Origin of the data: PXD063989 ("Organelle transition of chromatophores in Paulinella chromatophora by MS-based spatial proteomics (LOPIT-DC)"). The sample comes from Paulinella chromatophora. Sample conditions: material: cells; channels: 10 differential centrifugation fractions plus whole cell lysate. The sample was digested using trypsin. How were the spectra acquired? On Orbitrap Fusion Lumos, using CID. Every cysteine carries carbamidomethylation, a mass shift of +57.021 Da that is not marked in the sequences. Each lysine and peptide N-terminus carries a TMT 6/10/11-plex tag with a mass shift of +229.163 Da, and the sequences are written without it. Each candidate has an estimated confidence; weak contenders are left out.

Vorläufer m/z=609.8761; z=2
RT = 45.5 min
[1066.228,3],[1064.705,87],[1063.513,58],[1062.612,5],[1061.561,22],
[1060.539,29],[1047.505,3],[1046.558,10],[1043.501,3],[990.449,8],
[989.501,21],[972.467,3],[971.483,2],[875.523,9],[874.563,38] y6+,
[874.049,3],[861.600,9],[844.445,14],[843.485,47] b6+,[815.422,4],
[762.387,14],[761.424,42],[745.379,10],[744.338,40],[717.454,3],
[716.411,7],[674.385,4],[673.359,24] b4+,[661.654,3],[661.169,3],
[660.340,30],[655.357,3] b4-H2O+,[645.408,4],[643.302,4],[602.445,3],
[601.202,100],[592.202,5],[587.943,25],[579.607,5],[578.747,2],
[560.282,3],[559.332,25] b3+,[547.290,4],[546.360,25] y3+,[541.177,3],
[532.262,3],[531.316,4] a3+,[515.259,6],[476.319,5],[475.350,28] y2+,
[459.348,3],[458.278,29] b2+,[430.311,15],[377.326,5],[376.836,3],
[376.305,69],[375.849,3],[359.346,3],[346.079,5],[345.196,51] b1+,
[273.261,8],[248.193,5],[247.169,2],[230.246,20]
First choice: DLTNAVK
Est. probability: 0.99
Mods: only the fixed ones
Chemical formula: C48[13C]8H97N11[15N]2O16
Theoretical neutral mass: 1217.7385 Da
Backbone bonds with an ion: 6 of 6
Source protein: Small ribosomal subunit protein bS18c (rpl36, B1X3I0)